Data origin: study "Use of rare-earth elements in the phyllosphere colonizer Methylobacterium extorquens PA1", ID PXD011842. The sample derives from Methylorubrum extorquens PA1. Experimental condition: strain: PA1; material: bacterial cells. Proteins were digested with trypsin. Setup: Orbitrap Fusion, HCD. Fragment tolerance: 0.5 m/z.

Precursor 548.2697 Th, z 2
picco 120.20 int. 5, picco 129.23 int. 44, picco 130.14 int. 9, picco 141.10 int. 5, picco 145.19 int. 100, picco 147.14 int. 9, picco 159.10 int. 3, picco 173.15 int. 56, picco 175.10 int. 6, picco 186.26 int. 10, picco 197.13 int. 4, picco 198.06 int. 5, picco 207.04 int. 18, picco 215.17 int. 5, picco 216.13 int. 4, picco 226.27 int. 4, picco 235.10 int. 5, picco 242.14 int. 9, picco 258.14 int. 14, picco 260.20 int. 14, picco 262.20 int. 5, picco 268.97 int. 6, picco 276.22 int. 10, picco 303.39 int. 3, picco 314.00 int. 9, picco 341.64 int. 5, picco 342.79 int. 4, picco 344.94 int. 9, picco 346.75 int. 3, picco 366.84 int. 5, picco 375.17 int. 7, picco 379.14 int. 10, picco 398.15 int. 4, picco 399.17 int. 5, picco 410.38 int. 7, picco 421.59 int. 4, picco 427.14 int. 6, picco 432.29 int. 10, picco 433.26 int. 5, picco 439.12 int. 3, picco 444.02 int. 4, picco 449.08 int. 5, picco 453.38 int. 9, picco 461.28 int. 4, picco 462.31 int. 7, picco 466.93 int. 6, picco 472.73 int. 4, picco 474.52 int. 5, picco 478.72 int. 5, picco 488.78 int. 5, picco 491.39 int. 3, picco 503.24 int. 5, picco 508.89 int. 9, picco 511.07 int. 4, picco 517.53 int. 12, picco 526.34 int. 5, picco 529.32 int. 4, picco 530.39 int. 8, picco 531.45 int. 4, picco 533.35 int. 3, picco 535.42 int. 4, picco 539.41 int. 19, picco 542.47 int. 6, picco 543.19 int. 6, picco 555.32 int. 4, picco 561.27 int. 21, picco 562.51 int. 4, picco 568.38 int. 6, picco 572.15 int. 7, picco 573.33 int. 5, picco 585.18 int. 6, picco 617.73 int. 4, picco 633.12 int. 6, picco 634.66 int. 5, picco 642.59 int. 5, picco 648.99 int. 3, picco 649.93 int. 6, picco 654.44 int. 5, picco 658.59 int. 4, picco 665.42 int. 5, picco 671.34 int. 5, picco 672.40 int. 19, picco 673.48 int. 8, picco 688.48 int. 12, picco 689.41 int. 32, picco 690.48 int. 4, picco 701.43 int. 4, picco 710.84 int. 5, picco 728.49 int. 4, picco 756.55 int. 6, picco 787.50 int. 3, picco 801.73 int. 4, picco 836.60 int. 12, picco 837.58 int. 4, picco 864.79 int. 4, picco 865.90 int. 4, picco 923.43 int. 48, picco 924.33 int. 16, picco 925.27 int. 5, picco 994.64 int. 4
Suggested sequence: TASFQEGVEK (0.99)
Mods: none | Monoisotopic mass: 1094.5244 Da | Share of listed intensity explained: 52% | Bonds covered: 7 of 9 | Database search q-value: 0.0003 | Observed mass: 1094.525 Da | Order not fixed by the main ion series: T1-A2, G7-V8
Marked peaks:
  120.20 imm. F
  129.23 y1-18
  145.19 a2
  147.14 y1
  173.15 b2
  242.14 b3-18
  258.14 y2-18
  260.20 b3
  276.22 y2
  432.29 y4
  453.38 y8-18(2+)
  539.41 prec-18(2+)
  561.27 y5
  672.40 y6-17
  673.48 y6-17 M+1
  689.41 y6
  690.48 y6 M+1
  836.60 y7
  837.58 y7 M+1
  923.43 y8
  924.33 y8 M+1